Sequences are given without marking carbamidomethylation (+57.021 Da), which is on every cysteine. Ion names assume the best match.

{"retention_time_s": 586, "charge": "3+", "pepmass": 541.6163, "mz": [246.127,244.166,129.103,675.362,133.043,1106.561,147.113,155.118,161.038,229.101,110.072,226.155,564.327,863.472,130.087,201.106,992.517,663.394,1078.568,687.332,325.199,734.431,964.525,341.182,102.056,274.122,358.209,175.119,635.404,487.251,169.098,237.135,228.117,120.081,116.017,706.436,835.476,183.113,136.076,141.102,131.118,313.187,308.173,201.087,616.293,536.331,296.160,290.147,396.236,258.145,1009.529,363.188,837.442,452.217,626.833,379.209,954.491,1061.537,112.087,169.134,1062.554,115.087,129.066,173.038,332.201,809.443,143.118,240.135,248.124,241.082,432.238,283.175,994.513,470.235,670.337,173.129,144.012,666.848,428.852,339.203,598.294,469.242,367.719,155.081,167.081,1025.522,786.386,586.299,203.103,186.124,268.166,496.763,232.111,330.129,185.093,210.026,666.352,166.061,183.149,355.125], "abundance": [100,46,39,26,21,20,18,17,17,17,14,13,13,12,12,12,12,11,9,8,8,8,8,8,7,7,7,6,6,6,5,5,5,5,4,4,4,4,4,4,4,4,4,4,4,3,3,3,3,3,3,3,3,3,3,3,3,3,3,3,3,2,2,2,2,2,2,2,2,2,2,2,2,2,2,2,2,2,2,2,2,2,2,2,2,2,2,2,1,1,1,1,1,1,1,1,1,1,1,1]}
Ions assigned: 147.113 = y1, 244.166 = y2, 358.209 = y3, 487.251 = y4, 616.293 = y5, 687.332 = y6, 954.491 = y9, 1025.522 = y10, 626.833 = y12^2, 675.362 = y13^2, 274.122 = b2, 837.442 = b8, 129.103 = y1-18, 130.087 = y1-17, 226.155 = y2-18, 341.182 = y3-17, 469.242 = y4-18, 666.352 = y13-18^2, 666.848 = y13-17^2, 133.043 = a1, 246.127 = a2, 809.443 = a8, 141.102 = internal-PA-28, 169.098 = internal-PA, 201.087 = internal-AE, 240.135 = internal-APA, 268.166 = internal-PAV, 325.199 = internal-PAR, 330.129 = internal-AEE, 339.203 = internal-APAV, 396.236 = internal-PARA, 564.327 = internal-PARAPA, 102.056 = Imm-E, 112.087 = Imm-R-17
Leading candidate: CLPARAPAVAEENPK (99%)
Chemical formula: C69H115N21O22S | Calculated mass: 1621.8246 Da | Precursor error: +1.5 ppm | Organism: Homo sapiens | Precursor neutral mass: 1621.827 Da | Residues the ladder does not order: C1-L2, A4-R5, P7-A8

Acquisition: The sample was taken from Homo sapiens. Sample details: material: cell culture supernatant; extract: secreted protein fraction; treatment: interleukin 1-beta; method: data-dependent LC-MS/MS, Q Exactive, label-free. The digest was prepared with trypsin. Fragmentation type: HCD.